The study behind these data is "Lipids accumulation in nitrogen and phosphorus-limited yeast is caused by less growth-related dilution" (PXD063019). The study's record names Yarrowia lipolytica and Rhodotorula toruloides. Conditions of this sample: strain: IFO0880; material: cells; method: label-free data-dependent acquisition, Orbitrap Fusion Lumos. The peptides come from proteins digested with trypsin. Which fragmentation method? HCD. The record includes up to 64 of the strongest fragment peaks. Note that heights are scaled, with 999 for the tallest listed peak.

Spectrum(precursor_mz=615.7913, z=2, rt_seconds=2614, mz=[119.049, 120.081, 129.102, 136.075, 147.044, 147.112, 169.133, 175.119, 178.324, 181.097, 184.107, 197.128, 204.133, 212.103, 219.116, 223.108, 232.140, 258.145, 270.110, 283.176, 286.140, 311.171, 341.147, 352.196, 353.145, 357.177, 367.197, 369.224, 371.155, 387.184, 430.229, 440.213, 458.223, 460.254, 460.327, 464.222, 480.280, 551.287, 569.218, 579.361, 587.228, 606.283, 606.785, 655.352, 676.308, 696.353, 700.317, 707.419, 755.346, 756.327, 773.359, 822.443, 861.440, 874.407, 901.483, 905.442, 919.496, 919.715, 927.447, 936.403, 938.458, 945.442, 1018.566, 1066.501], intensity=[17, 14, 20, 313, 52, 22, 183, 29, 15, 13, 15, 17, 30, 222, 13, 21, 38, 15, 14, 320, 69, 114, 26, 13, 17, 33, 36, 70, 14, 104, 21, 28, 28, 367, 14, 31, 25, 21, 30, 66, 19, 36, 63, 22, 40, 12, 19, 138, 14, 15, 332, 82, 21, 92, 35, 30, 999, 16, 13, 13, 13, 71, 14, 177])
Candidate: DGLATPPTMN[Deamidated]GR
Match confidence: 0.80
Assigned peaks: 175.119 -> y1, 232.140 -> y2, 258.145 -> a3, 286.140 -> b3, 357.177 -> b4, 367.197 -> internal-ATPP, 387.184 -> y7^2+, 430.229 -> a5, 440.213 -> b5-18, 458.223 -> b5, 464.222 -> y9-18^2+, 606.785 -> parent-18^2+, 676.308 -> y6, 755.346 -> y7-18, 756.327 -> y7-17, 773.359 -> y7, 874.407 -> y8, 945.442 -> y9